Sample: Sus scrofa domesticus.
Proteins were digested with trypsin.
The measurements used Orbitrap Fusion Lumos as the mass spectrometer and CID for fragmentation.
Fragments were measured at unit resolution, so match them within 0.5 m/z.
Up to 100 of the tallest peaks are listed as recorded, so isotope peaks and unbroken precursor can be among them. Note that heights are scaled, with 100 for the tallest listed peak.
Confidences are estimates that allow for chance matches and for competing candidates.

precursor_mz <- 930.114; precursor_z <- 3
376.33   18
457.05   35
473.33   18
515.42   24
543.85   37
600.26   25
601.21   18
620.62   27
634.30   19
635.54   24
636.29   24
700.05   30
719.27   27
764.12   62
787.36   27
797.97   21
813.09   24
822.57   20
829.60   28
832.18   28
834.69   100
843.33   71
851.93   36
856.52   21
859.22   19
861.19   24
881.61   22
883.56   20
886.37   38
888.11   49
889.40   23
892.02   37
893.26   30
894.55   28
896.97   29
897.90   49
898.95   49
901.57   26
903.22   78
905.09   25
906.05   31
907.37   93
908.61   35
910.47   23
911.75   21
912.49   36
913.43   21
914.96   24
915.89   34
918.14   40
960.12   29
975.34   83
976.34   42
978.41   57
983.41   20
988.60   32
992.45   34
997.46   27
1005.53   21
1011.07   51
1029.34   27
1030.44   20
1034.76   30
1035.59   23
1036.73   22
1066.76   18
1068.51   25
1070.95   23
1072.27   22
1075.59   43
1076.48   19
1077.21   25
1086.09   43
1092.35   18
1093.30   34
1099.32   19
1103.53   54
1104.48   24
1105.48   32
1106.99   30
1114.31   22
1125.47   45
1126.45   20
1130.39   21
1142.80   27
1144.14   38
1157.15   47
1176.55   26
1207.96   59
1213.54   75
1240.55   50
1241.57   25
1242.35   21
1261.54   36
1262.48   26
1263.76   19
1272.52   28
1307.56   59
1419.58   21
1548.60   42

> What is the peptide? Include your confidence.
(+229.16)-FQEAEYQFFEHQSTWVQAQR
Match confidence: 99%

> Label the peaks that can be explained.
620.62: y10++; 634.30: b3; 719.27: y17+++; 787.36: y6; 843.33: b11++; 907.37: b12++; 975.34: y8; 976.34: y8 isotope; 978.41: y15++; 997.46: b6; 1103.53: y9; 1104.48: y9 isotope; 1125.47: b7; 1126.45: b7 isotope; 1142.80: y18++; 1144.14: b16++; 1207.96: b17++; 1240.55: y10; 1241.57: y10 isotope; 1272.52: b8; 1307.56: b19++; 1419.58: b9; 1548.60: b10

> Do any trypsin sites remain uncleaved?
Zero.